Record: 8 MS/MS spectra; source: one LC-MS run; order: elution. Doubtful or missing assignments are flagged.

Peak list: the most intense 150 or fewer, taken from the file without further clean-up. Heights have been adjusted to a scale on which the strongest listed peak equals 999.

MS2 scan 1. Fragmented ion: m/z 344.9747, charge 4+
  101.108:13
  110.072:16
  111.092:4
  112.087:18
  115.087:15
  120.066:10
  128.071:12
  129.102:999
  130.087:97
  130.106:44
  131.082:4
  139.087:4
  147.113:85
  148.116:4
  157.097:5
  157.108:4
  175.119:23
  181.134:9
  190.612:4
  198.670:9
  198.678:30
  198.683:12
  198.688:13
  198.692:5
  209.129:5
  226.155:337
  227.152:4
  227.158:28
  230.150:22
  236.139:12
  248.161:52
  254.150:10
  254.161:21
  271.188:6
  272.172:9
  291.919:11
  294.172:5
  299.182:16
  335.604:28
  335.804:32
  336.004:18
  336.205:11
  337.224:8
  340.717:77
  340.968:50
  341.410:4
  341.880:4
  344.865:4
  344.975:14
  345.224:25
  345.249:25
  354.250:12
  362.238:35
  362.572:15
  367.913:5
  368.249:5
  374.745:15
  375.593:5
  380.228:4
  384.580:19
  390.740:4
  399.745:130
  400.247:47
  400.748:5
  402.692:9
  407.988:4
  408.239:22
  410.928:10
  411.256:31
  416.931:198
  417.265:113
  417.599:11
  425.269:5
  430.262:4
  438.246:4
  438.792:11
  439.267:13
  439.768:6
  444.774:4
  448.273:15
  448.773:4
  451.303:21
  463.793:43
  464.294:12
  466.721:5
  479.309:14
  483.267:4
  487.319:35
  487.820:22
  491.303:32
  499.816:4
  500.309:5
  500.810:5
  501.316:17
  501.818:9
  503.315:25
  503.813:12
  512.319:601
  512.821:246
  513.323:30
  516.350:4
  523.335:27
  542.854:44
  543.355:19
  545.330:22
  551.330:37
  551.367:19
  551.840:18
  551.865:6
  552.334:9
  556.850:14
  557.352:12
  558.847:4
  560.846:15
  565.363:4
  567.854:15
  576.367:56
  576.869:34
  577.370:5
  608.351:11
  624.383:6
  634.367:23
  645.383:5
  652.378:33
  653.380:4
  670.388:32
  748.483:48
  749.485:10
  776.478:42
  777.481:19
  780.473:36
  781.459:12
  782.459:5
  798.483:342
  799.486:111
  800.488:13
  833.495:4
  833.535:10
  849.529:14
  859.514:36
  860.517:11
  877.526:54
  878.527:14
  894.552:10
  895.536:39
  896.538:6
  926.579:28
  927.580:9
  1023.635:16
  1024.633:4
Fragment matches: 147.113 y1; 248.161 y2; 448.273 y4; 545.330 y5; 798.483 y7; 399.745 y7(2+); 926.579 y8; 463.793 y8(2+); 1023.635 y9; 512.319 y9(2+); 341.880 y9(3+); 576.367 y10(2+); 384.580 y10(3+); 416.931 y11(3+); 226.155 b2; 354.250 b3; 451.303 b4; 565.363 b10(2+); 410.928 b11(3+); 129.102 y1-18; 130.087 y1-17; 230.150 y2-18; 430.262 y4-18; 780.473 y7-18; 781.459 y7-17; 390.740 y7-18(2+); 503.315 y9-18(2+); 567.854 y10-17(2+); 209.129 b2-17; 337.224 b3-17; 499.816 b9-18(2+); 500.309 b9-17(2+); 556.850 b10-17(2+); 101.108 a1; 340.717 precursor-17(4+); 344.975 precursor(4+); 254.161 PR internal; 438.246 PRPS internal; 479.309 PKPR internal; 551.330 PRPSI internal; 652.378 PRPSIT internal; 112.087 immonium R-17; 130.106 y1-18+i; 148.116 y1+i; 227.158 b2+i; 340.968 precursor-17(4+)+i; 400.247 y7(2+)+i; 400.748 y7(2+)+2i; 417.265 y11(3+)+i; 417.599 y11(3+)+2i; 464.294 y8(2+)+i; 500.810 b9-17(2+)+i; 503.813 y9-18(2+)+i; 512.821 y9(2+)+i; 513.323 y9(2+)+2i; 557.352 b10-17(2+)+i; 576.869 y10(2+)+i; 577.370 y10(2+)+2i; 653.380 PRPSIT internal+i; 782.459 y7-17+i; 799.486 y7+i; 800.488 y7+2i; 927.580 y8+i; 1024.633 y9+i
Potential peptides: {"KPKPKPRPSITK": "high, 99%"}

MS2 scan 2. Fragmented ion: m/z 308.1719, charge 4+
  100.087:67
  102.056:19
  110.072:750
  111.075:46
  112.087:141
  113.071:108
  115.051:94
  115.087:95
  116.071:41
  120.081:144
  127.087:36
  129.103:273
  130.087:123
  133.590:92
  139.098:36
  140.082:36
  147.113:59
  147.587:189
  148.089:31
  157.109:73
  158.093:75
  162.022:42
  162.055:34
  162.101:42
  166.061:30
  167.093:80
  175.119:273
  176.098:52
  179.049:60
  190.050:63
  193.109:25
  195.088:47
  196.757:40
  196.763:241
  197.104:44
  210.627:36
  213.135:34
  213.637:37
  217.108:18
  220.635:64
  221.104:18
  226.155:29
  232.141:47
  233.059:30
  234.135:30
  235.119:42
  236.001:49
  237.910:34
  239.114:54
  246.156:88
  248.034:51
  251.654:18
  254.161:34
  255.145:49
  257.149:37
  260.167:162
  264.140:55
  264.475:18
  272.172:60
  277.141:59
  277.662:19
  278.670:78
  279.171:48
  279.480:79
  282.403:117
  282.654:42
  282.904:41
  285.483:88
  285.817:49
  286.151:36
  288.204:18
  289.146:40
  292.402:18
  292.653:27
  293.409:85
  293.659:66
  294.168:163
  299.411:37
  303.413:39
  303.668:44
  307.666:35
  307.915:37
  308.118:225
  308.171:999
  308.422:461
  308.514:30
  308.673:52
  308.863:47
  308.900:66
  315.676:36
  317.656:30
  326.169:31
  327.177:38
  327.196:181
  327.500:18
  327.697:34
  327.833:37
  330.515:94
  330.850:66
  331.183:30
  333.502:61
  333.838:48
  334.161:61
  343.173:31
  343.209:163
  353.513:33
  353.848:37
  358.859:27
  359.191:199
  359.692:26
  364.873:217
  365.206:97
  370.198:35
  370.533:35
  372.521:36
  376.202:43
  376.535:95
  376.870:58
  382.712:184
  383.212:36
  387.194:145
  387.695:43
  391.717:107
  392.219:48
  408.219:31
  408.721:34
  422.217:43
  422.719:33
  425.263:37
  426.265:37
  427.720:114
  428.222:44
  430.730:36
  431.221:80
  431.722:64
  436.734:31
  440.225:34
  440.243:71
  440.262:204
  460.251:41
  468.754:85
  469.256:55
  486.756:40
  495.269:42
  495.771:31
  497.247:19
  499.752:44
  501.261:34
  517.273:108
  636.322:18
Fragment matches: 175.119 y1; 246.156 y2; 343.209 y3; 440.262 y4; 220.635 y4(2+); 327.196 y6(2+); 391.717 y7(2+); 440.243 y8(2+); 468.754 y9(2+); 364.873 y10(3+); 294.168 b2; 147.587 b2(2+); 176.098 b3(2+); 289.146 b5(2+); 317.656 b6(2+); 264.140 b7(3+); 157.109 y1-18; 158.093 y1-17; 382.712 y7-18(2+); 277.141 b2-17; 334.161 b3-17; 167.093 b3-18(2+); 387.194 b7-17(2+); 303.668 precursor-18(4+); 308.171 precursor(4+); 254.161 RP internal; 343.173 EGR internal; 440.225 RGPE internal; 102.056 immonium E; 110.072 immonium H; 112.087 immonium R-17; 111.075 immonium H+i; 148.089 b2(2+)+i; 264.475 b7(3+)+i; 308.422 precursor(4+)+i; 308.673 precursor(4+)+2i; 327.697 y6(2+)+i; 365.206 y10(3+)+i; 383.212 y7-18(2+)+i; 387.695 b7-17(2+)+i; 392.219 y7(2+)+i; 469.256 y9(2+)+i
Potential peptides: {"HRGPEGRPPAR": "high, 99%"}

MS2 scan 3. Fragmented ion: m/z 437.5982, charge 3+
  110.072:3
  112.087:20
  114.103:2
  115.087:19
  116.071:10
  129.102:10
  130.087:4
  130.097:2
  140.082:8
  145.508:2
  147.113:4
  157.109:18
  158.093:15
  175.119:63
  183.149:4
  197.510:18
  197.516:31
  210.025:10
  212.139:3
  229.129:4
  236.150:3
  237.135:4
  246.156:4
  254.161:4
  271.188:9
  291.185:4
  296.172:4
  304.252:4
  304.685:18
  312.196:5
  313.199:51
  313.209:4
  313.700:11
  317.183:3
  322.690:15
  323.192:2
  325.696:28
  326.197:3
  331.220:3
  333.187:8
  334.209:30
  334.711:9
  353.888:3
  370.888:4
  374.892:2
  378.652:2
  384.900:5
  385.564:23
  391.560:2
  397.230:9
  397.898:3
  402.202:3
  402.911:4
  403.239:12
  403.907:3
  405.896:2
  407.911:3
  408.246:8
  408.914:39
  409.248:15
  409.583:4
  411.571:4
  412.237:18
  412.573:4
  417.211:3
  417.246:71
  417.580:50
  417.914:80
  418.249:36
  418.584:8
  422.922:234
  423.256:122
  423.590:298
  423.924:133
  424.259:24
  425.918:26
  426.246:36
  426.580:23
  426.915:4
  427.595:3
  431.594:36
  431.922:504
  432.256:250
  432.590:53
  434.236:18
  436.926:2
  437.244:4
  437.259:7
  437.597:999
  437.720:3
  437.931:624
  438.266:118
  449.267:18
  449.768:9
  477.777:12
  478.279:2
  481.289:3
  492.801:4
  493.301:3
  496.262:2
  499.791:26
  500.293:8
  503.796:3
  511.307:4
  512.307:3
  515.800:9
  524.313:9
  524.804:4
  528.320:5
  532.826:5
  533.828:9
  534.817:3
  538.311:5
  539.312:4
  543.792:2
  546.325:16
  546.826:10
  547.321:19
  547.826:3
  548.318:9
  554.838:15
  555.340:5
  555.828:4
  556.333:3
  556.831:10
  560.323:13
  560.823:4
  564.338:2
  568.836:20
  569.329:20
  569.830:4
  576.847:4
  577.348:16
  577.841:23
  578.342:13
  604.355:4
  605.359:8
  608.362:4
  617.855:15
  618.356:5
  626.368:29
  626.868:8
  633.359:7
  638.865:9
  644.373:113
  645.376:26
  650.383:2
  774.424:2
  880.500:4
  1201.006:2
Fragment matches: 175.119 y1; 246.156 y2; 333.187 y3; 434.236 y4; 547.321 y5; 644.373 y6; 322.690 y6(2+); 449.267 y8(2+); 499.791 y9(2+); 577.841 y10(2+); 385.564 y10(3+); 313.209 b2; 157.109 b2(2+); 511.307 b4; 334.209 b5(2+); 568.836 b10(2+); 158.093 y1-17; 229.129 y2-17; 417.211 y4-17; 626.368 y6-18; 880.500 y8-17; 569.329 y10-17(2+); 397.230 b3-17; 650.383 b5-17; 325.696 b5-17(2+); 481.289 b8-17(2+); 524.313 b9-18(2+); 524.804 b9-17(2+); 560.323 b10-17(2+); 431.594 precursor-18(3+); 431.922 precursor-17(3+); 437.597 precursor(3+); 254.161 PR internal; 112.087 immonium R-17; 323.192 y6(2+)+i; 326.197 b5-17(2+)+i; 334.711 b5(2+)+i; 432.256 precursor-17(3+)+i; 432.590 precursor-17(3+)+2i; 437.931 precursor(3+)+i; 438.266 precursor(3+)+2i; 449.768 y8(2+)+i; 500.293 y9(2+)+i; 560.823 b10-17(2+)+i; 569.830 y10-17(2+)+i; 578.342 y10(2+)+i; 645.376 y6+i
Potential peptides: {"RRTPRPLTSAR": "high, 99%"}

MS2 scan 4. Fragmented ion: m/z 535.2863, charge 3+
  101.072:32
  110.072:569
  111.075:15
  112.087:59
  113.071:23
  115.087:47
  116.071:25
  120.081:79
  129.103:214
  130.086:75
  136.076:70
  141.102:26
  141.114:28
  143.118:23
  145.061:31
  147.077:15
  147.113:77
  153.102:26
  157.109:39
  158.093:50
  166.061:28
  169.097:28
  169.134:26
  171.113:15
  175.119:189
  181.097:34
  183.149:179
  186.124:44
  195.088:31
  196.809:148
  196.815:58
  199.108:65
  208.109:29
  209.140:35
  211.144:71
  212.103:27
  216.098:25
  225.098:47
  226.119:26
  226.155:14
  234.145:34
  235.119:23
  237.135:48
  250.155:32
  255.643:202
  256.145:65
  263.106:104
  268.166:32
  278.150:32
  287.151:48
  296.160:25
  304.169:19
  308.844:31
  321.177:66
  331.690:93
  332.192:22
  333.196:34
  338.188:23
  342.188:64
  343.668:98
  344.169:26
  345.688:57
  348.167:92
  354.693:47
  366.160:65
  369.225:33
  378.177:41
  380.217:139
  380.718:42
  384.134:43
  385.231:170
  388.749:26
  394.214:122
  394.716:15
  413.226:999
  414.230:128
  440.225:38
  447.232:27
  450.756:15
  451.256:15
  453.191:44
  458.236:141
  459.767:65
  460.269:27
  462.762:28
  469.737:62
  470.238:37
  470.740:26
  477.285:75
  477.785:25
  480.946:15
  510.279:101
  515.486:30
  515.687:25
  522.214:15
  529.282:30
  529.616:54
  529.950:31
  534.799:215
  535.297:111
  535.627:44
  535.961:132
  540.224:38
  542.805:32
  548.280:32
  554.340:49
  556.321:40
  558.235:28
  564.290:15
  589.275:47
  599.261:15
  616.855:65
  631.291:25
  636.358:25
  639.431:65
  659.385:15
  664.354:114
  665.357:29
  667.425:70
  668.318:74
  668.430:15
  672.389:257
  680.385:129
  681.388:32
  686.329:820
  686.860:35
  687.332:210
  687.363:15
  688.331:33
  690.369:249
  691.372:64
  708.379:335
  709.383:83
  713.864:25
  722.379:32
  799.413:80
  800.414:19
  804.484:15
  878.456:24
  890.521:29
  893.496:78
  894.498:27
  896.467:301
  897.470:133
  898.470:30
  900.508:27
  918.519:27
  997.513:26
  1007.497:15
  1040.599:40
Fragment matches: 147.113 y1; 234.145 y2; 321.177 y3; 458.236 y4; 589.275 y5; 686.329 y6; 343.668 y6(2+); 799.413 y7; 896.467 y8; 997.513 y9; 342.188 b3; 413.226 b4; 510.279 b5; 255.643 b5(2+); 304.169 b6(2+); 708.379 b7; 354.693 b7(2+); 918.519 b9; 459.767 b9(2+); 129.103 y1-18; 130.086 y1-17; 440.225 y4-18; 668.318 y6-18; 878.456 y8-18; 690.369 b7-18; 345.688 b7-18(2+); 394.214 b8-18(2+); 900.508 b9-18; 450.756 b9-18(2+); 385.231 a4; 680.385 a7; 890.521 a9; 529.282 precursor-18(3+); 141.102 AP-28 internal; 169.097 AP internal; 171.113 PT-28 internal; 181.097 PT-18 internal; 183.149 PL-28 internal; 199.108 PT internal; 211.144 PL internal; 225.098 HS internal; 278.150 PPT-18 internal; 296.160 PPT internal; 366.160 PMH internal; 453.191 PMHS internal; 540.224 PMHSS internal; 110.072 immonium H; 112.087 immonium R-17; 111.075 immonium H+i; 256.145 b5(2+)+i; 344.169 y6(2+)+i; 394.716 b8-18(2+)+i; 414.230 b4+i; 451.256 b9-18(2+)+i; 460.269 b9(2+)+i; 529.616 precursor-18(3+)+i; 529.950 precursor-18(3+)+2i; 681.388 a7+i; 687.332 y6+i; 688.331 y6+2i; 691.372 b7-18+i; 709.383 b7+i; 800.414 y7+i; 897.470 y8+i; 898.470 y8+2i
Potential peptides: {"RANAPPTPLPMHSSK": "high, 99%"}

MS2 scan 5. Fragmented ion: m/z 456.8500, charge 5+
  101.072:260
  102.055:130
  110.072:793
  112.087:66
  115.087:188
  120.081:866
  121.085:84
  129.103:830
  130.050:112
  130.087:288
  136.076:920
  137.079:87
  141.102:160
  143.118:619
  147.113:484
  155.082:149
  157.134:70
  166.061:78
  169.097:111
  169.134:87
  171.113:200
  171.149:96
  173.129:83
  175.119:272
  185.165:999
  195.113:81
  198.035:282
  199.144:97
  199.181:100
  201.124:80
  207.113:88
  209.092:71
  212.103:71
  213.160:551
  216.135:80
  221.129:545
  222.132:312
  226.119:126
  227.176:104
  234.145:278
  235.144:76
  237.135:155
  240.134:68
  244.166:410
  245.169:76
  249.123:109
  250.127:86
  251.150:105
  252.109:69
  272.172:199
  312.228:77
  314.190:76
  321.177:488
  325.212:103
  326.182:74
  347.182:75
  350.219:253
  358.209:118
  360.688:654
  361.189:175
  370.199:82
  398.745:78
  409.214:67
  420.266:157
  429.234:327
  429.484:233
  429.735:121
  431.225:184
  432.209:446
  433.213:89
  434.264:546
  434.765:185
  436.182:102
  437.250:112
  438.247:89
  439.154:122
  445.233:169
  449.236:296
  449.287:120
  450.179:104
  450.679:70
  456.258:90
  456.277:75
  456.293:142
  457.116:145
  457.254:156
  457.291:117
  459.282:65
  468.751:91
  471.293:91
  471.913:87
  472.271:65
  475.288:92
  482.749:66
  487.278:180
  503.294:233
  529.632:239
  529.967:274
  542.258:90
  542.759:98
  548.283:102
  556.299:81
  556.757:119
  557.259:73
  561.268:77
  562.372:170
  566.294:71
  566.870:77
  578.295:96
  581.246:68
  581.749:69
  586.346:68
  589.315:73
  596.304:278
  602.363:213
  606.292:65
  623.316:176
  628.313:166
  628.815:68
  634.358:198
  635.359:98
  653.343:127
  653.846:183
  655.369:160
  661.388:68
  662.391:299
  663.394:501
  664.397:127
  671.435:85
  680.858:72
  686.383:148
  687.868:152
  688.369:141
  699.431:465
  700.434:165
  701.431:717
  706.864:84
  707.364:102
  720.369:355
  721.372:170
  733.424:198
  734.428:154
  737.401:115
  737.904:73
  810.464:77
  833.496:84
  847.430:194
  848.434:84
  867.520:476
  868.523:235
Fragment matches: 147.113 y1; 234.145 y2; 321.177 y3; 449.236 y4; 596.304 y5; 347.182 y6(2+); 847.430 y8; 213.160 b2; 312.228 b3; 449.287 b4; 562.372 b5; 699.431 b6; 350.219 b6(2+); 398.745 b7(2+); 867.520 b8; 434.264 b8(2+); 129.103 y1-18; 130.087 y1-17; 216.135 y2-18; 431.225 y4-18; 432.209 y4-17; 578.295 y5-18; 185.165 a2; 671.435 a6; 487.278 VHLH internal; 101.072 immonium Q; 102.055 immonium E; 110.072 immonium H; 120.081 immonium F; 121.085 immonium F+i; 433.213 y4-17+i; 434.765 b8(2+)+i; 700.434 b6+i; 848.434 y8+i; 868.523 b8+i
Potential peptides: {"IVVHLHPAPPN[+0.9840]KEPGPFQSSK": "medium, 75%", "IVVHLHPAPPNKEPGPFQSSK via the M+1 peak": "very low, 20%"}
A deamidated peptide is hard to tell from a heavier isotope of the unmodified one.
Looks chimeric with: AVLVHSGDNHGGHYVVYLNPK (5+), giving 171.113 b2; 244.166 y2; 358.209 y3; 471.293 y4; 634.358 y5; 733.424 y6

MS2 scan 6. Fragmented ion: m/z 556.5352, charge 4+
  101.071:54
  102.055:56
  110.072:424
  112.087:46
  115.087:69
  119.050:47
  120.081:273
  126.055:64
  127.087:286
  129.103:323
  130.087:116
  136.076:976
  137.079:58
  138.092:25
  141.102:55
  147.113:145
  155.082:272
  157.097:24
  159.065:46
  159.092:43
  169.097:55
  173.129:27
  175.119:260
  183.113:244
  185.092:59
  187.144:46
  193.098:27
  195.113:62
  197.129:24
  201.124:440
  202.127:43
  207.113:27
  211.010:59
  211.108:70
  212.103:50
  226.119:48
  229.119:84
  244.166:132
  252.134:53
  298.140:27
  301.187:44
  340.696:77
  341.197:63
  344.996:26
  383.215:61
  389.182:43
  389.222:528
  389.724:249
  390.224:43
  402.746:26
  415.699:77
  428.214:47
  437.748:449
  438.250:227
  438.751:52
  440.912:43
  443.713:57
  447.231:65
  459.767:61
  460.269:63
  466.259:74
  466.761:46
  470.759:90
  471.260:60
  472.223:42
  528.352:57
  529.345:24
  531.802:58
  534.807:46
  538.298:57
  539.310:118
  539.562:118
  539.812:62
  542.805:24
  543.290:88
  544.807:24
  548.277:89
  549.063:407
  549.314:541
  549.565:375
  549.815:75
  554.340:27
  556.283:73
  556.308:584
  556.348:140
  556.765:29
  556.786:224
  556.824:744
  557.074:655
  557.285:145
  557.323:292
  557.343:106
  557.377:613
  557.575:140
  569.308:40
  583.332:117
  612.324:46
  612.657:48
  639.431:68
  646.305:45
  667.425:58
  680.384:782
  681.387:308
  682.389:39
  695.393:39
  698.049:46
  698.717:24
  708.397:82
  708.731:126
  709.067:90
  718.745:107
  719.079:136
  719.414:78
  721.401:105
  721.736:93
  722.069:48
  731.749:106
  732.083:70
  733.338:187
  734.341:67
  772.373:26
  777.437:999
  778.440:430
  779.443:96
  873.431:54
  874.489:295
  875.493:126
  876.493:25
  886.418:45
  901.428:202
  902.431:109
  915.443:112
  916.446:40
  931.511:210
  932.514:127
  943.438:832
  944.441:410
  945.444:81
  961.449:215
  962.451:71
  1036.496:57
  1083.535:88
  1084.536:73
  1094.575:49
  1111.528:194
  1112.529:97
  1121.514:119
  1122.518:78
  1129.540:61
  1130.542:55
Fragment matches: 175.119 y1; 383.215 y3; 583.332 y5; 195.113 y5(3+); 680.384 y6; 340.696 y6(2+); 777.437 y7; 389.222 y7(2+); 874.489 y8; 437.748 y8(2+); 931.511 y9; 466.259 y9(2+); 1094.575 y10; 229.119 b2; 961.449 b11; 1129.540 b13; 772.373 b17(2+); 211.108 b2-18; 298.140 b3-18; 886.418 b10-18; 443.713 b10-18(2+); 943.438 b11-18; 472.223 b11-18(2+); 1111.528 b13-18; 102.055 a1; 201.124 a2; 127.087 GP-28 internal; 141.102 PA-28 internal; 155.082 GP internal; 157.097 PS-28 internal; 169.097 PA internal; 185.092 PS internal; 212.103 GGP internal; 226.119 GPA internal; 252.134 GPP internal; 389.182 GPAY internal; 110.072 immonium H; 112.087 immonium R-17; 120.081 immonium F; 136.076 immonium Y; 137.079 immonium Y+i; 202.127 a2+i; 341.197 y6(2+)+i; 389.724 y7(2+)+i; 390.224 y7(2+)+2i; 438.250 y8(2+)+i; 438.751 y8(2+)+2i; 466.761 y9(2+)+i; 681.387 y6+i; 682.389 y6+2i; 778.440 y7+i; 779.443 y7+2i; 875.493 y8+i; 876.493 y8+2i; 932.514 y9+i; 944.441 b11-18+i; 945.444 b11-18+2i; 962.451 b11+i; 1112.529 b13-18+i; 1130.542 b13+i
Potential peptides: {"EVSGFRGGGGGPAYGPPPSLHAR": "fairly high, 90%"}

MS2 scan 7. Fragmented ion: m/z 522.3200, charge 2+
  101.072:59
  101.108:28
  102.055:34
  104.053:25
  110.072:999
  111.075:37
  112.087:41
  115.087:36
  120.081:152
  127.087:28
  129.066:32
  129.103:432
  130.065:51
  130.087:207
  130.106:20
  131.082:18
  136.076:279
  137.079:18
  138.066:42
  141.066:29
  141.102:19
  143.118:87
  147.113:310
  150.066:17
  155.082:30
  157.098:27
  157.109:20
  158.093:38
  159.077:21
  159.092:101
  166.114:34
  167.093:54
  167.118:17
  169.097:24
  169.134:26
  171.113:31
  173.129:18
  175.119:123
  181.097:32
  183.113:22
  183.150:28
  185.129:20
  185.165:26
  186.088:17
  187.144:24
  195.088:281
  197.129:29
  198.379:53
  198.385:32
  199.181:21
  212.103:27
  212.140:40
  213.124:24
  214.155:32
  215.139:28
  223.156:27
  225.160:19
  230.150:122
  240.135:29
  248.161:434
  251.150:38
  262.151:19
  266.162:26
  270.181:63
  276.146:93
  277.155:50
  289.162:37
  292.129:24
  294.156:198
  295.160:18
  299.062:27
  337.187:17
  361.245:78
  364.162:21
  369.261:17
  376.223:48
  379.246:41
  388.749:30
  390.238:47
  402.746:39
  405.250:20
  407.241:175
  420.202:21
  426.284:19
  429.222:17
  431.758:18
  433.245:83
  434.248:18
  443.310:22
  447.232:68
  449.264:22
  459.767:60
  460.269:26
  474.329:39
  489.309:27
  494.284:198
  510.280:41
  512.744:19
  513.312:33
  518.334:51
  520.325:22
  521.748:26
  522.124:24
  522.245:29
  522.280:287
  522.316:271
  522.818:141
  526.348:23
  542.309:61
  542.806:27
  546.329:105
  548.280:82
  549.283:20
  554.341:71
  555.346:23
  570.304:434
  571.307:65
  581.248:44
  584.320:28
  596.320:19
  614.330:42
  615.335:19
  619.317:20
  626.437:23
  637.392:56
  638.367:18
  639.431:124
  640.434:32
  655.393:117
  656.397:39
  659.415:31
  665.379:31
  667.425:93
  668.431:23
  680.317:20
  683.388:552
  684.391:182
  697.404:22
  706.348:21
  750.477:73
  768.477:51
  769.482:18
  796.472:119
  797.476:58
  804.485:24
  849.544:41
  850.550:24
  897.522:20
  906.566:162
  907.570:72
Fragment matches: 147.113 y1; 248.161 y2; 361.245 y3; 474.329 y4; 637.392 y5; 750.477 y6; 849.544 y7; 906.566 y8; 195.088 b2; 294.156 b3; 407.241 b4; 570.304 b5; 683.388 b6; 796.472 b7; 897.522 b8; 449.264 b8(2+); 129.103 y1-18; 130.087 y1-17; 230.150 y2-18; 276.146 b3-18; 665.379 b6-18; 167.093 a2; 266.162 a3; 379.246 a4; 542.309 a5; 655.393 a6; 768.477 a7; 513.312 precursor-18(2+); 522.316 precursor(2+); 157.098 GV internal; 187.144 IT-28 internal; 197.129 IT-18 internal; 215.139 IT internal; 270.181 GVI internal; 277.155 IY internal; 376.223 VIY internal; 390.238 IYL internal; 433.245 GVIY internal; 489.309 VIYL internal; 101.108 immonium K; 110.072 immonium H; 136.076 immonium Y; 111.075 immonium H+i; 130.106 y1-18+i; 137.079 immonium Y+i; 295.160 b3+i; 434.248 GVIY internal+i; 522.818 precursor(2+)+i; 571.307 b5+i; 656.397 a6+i; 684.391 b6+i; 769.482 a7+i; 797.476 b7+i; 850.550 y7+i; 907.570 y8+i
Potential peptides: {"HGVIYLITK": "high, 99%"}

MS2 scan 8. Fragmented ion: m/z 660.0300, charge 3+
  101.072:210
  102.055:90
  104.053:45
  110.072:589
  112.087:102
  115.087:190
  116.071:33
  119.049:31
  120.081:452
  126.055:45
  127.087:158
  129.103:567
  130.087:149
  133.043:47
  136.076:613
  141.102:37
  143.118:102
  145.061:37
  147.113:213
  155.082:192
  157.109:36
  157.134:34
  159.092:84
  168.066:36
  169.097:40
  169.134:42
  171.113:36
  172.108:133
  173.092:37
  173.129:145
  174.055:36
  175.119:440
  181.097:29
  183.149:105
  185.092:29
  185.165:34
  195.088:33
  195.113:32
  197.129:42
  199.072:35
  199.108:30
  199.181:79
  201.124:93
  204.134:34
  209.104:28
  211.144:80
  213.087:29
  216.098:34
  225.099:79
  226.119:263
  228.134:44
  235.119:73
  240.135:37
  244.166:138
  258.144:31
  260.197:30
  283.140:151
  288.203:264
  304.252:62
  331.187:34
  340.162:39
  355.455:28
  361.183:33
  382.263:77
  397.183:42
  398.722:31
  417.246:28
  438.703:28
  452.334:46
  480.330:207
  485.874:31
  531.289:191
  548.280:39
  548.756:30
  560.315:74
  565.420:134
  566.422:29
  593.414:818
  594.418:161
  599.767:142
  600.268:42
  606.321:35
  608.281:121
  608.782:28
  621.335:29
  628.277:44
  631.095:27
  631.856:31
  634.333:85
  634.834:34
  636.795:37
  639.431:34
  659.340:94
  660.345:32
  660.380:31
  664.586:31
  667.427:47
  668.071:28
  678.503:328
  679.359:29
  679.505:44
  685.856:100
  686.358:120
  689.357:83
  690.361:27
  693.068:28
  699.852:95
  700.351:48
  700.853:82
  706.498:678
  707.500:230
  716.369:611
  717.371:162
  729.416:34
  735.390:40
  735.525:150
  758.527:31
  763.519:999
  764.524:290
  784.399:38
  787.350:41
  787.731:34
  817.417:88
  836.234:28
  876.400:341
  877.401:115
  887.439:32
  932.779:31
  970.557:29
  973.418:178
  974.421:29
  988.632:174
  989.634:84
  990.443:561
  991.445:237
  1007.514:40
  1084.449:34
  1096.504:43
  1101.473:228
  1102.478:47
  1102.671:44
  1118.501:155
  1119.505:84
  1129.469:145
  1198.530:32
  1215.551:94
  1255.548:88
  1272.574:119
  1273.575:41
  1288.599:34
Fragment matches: 175.119 y1; 288.203 y2; 417.246 y3; 531.289 y4; 716.369 y6; 876.400 y7; 438.703 y7(2+); 990.443 y8; 1118.501 y9; 1215.551 y10; 608.281 y10(2+); 1272.574 y11; 636.795 y11(2+); 480.330 b4; 593.414 b5; 706.498 b6; 763.519 b7; 382.263 b7(2+); 988.632 b9; 1102.671 b10; 631.856 b11(2+); 157.109 y1-18; 973.418 y8-17; 1101.473 y9-17; 1198.530 y10-17; 599.767 y10-17(2+); 1255.548 y11-17; 628.277 y11-17(2+); 452.334 a4; 565.420 a5; 678.503 a6; 735.525 a7; 127.087 GP-28 internal; 143.118 IG-28 internal; 155.082 GP internal; 171.113 IG internal; 183.149 PI-28 internal; 211.144 PI internal; 226.119 PQ internal; 283.140 GPQ internal; 340.162 PQN internal; 397.183 GPQN internal; 101.072 immonium Q; 102.055 immonium E; 112.087 immonium R-17; 133.043 immonium C(cam); 566.422 a5+i; 594.418 b5+i; 600.268 y10-17(2+)+i; 608.782 y10(2+)+i; 679.505 a6+i; 707.500 b6+i; 717.371 y6+i; 764.524 b7+i; 877.401 y7+i; 974.421 y8-17+i; 989.634 b9+i; 991.445 y8+i; 1102.478 y9-17+i; 1119.505 y9+i; 1273.575 y11+i
Potential peptides: {"RPIILIGPQNC[+57.0215]GQNELR": "high, 99%"}

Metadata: The sample was prepared from Homo sapiens. The sample: strain: HEK293; material: cells; fraction: 03. Protein cleavage by trypsin. Fragmentation used: HCD.